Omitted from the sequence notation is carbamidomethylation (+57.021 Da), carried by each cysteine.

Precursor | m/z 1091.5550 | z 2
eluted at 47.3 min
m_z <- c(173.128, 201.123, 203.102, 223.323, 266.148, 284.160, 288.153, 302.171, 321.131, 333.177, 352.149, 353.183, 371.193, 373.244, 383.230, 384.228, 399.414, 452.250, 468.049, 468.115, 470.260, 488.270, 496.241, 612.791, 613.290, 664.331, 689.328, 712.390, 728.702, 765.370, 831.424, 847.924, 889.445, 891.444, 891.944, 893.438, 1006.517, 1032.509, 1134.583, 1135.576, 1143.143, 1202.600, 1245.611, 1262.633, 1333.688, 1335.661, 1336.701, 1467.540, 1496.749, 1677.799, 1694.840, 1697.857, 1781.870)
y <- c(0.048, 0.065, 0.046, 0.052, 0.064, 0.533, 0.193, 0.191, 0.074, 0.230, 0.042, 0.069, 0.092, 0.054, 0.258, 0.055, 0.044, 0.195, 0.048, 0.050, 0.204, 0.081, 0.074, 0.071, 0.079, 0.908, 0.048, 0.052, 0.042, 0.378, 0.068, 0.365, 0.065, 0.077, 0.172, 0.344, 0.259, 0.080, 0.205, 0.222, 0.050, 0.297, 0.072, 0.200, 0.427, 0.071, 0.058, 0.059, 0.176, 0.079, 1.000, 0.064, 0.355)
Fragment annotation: 333.177 y3; 496.241 y4; 664.331 y6; 765.370 y7; 893.438 y8; 1006.517 y9; 1134.583 y10; 1262.633 y11; 1333.688 y12; 1496.749 y13; 1694.840 y15; 847.924 y15^2; 1781.870 y16; 891.444 y16^2; 201.123 b2; 302.171 b3; 488.270 b5; 1245.611 y11-NH3; 1677.799 y15-NH3; 284.160 b3-H2O; 383.230 b4-H2O; 470.260 b5-H2O; 831.424 b8-H2O; 173.128 a2; 203.102 internal TT; 288.153 internal TVS; 689.328 internal PTYAQQ
Call: VTTVSPTYAQQIQTPAYGEK (99%)
PTMs: none | Elemental formula: C97H152N24O33 | Precursor mass error: +0.0 ppm | Explained intensity: 76% | Cleavages seen: 14 of 19 | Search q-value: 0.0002

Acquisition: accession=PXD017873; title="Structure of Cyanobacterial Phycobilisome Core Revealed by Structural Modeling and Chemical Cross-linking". Organism(s): Synechocystis sp. PCC 6803 substr. GT-S. The study aims to model the structure of the cyanobacterial phycobilisome core and its coupling to the photosystems. Isolated phycobilisome core preparations were cross-linked with an isotope-coded cross-linker, and the cross-links were identified by mass spectrometry. The cross-link restraints were combined with homology modeling. The digest was prepared with trypsin. Instrument of acquisition: Q Exactive HF.